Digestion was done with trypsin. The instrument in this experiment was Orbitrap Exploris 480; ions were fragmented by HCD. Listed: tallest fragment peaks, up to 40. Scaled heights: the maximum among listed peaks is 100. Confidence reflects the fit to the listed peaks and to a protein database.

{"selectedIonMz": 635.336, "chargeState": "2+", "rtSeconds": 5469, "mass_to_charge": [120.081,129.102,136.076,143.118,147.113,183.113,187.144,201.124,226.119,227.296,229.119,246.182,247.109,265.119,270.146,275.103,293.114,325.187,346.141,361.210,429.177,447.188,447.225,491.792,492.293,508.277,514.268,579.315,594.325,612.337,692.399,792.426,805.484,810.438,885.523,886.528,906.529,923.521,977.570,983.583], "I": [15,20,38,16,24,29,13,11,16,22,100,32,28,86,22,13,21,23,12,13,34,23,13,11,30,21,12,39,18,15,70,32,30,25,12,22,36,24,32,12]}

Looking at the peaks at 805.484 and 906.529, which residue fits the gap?
The interval measures 101.045 and matches threonine (T), residue mass 101.048.

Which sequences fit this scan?
EYATILAFDVK (90%)

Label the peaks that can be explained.
147.113	y1
246.182	y2
361.210	y3
508.277	y4
579.315	y5
692.399	y6
805.484	y7
906.529	y8
977.570	y9
293.114	b2
129.102	y1-H2O
275.103	b2-H2O
346.141	b3-H2O
447.188	b4-H2O
265.119	a2
447.225	internal-LAFD
120.081	F immonium
136.076	Y immonium

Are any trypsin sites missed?
No site was missed.

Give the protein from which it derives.
Eukaryotic translation initiation factor 5B (AT9943_LOCUS5686, A0A7G2E3E1), residues 1104 to 1114 (not unique: other genes encoding it, 16).

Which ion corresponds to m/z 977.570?
Assignment for m/z 977.570: y9, i.e. the last 9 residues (ATILAFDVK), charge 1+.